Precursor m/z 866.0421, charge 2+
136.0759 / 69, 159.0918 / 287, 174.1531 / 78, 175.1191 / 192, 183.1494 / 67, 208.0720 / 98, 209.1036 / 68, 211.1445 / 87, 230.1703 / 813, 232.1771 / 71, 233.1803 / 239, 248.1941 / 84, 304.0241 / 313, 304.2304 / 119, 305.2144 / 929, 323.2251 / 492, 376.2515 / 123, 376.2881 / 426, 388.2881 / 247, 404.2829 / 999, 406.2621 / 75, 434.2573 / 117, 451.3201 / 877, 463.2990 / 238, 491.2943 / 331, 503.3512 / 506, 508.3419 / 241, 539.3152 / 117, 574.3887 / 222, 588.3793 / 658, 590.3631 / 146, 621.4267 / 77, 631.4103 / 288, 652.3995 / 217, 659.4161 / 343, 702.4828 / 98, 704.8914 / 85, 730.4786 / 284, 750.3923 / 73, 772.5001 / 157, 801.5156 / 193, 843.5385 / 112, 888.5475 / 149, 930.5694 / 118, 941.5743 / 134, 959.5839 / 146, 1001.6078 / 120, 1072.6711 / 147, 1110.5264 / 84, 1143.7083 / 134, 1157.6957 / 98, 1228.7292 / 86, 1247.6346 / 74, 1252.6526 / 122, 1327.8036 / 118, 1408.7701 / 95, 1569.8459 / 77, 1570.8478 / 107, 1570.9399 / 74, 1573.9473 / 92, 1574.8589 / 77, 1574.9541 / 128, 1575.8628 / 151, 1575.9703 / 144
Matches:
1. [TMTpro]-VVAGVASALAHK[TMTpro]	0.99
Modified residues: a TMTpro tag on the N-terminus and a TMTpro tag on K12; Theoretical neutral mass: 1730.0700 Da; Cleavages seen: 11 of 11; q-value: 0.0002; Neutral mass: 1730.070 Da
Ion assignments: 404.2829 -> b1, 305.2144 -> whole tag, 451.3201 -> y1, 588.3793 -> y2, 503.3512 -> b2, 376.2881 -> a1, 659.4161 -> y3, 631.4103 -> b4, 730.4786 -> b5, 574.3887 -> b3, 801.5156 -> b6, 772.5001 -> y4, 888.5475 -> b7, 1072.6711 -> b9, 959.5839 -> b8, 941.5743 -> b8-H2O, 1143.7083 -> b10, 1001.6078 -> y7, 930.5694 -> y6, 1327.8036 -> y11, 843.5385 -> y5, 702.4828 -> a5, 1157.6957 -> y9, 1228.7292 -> y10, 209.1036 -> internal AH

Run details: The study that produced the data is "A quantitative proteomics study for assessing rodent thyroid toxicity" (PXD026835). Sample origin: Rattus norvegicus. Conditions of this sample: strain: Wistar (RjHan:WI), male; material: liver; fraction: 1. The protease here was trypsin. Acquisition details: instrument Q Exactive HF, fragmentation HCD.